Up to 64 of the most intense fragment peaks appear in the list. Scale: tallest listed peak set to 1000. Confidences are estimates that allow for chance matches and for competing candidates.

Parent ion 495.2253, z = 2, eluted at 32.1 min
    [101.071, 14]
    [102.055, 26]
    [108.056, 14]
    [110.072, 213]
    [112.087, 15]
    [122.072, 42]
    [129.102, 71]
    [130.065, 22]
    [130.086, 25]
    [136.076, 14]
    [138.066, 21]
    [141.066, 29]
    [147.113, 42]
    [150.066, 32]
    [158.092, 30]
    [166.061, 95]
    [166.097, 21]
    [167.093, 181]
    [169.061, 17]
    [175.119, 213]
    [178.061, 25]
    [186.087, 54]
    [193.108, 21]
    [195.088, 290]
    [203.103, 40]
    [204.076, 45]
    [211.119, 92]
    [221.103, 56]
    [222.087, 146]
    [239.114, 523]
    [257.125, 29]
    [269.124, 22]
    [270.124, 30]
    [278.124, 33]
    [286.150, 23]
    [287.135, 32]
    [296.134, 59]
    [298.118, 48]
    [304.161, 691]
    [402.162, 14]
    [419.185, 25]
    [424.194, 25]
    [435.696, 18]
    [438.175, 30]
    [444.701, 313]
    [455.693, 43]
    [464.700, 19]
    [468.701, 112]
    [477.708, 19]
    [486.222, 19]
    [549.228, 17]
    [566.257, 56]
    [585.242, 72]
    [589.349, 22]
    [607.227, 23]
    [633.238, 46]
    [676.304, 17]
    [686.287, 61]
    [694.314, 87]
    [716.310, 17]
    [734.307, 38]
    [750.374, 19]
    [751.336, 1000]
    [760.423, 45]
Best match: THGQFDER
ID confidence: 0.99
Formula: C41H60N14O15
Theoretical neutral mass: 988.4363 Da
Precursor mass error: -0.2 ppm
Bonds covered: 7 of 7
Species: Mus musculus
Neutral mass: 988.436 Da
Termini: one end was not made by the enzyme
Order not shown by the fragments: none
Fragment assignments:
175.119	y1
304.161	y2
419.185	y3
566.257	y4
694.314	y5
751.336	y6
444.701	y7^2
239.114	b2
296.134	b3
424.194	b4
686.287	b6
158.092	y1-NH3
286.150	y2-H2O
287.135	y2-NH3
402.162	y3-NH3
549.228	y4-NH3
676.304	y5-H2O
734.307	y6-NH3
435.696	y7-H2O^2
221.103	b2-H2O
278.124	b3-H2O
211.119	a2
486.222	p-H2O^2
167.093	internal HG-CO
186.087	internal GQ
195.088	internal HG
101.071	Q immonium
102.055	E immonium
110.072	H immonium
112.087	R-NH3 immonium

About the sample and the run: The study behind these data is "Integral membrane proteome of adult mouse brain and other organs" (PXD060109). Biological source: Mus musculus. Recorded for this sample: genotype: wild type; material: skeletal muscle; extract: integral membrane fraction (carbonate-extracted); time: adult. Peptides were generated by digestion with trypsin.